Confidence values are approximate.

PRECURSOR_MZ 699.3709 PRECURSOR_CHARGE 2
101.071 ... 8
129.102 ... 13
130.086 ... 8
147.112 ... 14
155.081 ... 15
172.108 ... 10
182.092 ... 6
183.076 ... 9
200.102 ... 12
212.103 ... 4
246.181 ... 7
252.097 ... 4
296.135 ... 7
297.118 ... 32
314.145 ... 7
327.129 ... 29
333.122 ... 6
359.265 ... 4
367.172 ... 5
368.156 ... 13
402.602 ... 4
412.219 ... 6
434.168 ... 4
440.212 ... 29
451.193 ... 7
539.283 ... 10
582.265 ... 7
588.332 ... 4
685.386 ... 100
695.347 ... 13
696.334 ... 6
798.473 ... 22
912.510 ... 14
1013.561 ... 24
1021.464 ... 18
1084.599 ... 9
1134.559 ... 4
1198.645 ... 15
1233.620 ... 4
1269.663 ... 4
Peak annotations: y1 +K = 147.11; y2 +V = 246.18; y3 +L = 359.27; y5 +ND = 588.33; y6 +P = 685.39; y7 +L = 798.47; y8 +N = 912.51; y9 +T = 1013.56; y10 +A = 1084.60; y11 +N = 1198.65; y12 +A = 1269.66; b2 +QA = 200.10; b3 +N = 314.15; y1-H2O = 129.10; y1-NH3 = 130.09; b2-H2O = 182.09; b2-NH3 = 183.08; b3-H2O = 296.14; b3-NH3 = 297.12; b4-H2O = 367.17; b4-NH3 = 368.16; b6-H2O = 582.27; b7-H2O = 695.35; b7-NH3 = 696.33; b10-H2O = 1021.46; b11-H2O = 1134.56; b12-H2O = 1233.62; a1 = 101.07; a2 = 172.11; internal PN = 212.10; internal PND = 327.13; internal LPND = 440.21; internal PNDLV = 539.28
Candidate: QANATNLPNDLVK
Certainty: 0.99
PTMs: none
Calculated monoisotopic mass: 1396.7310 Da
Precursor error: -2.7 ppm
Bond coverage: 11 of 12
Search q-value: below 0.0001
Source protein: SBF2 domain-containing protein (G4M0L4)
Position in protein: 325-337
Taxon: Schistosoma mansoni

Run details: Organism(s): Schistosoma mansoni. Recorded for this sample: material: esophageal fragment of adult worm; time: adult, 45 days after mouse infection. Enzymatic digestion was performed using trypsin. Spectra were acquired on Q Exactive HF.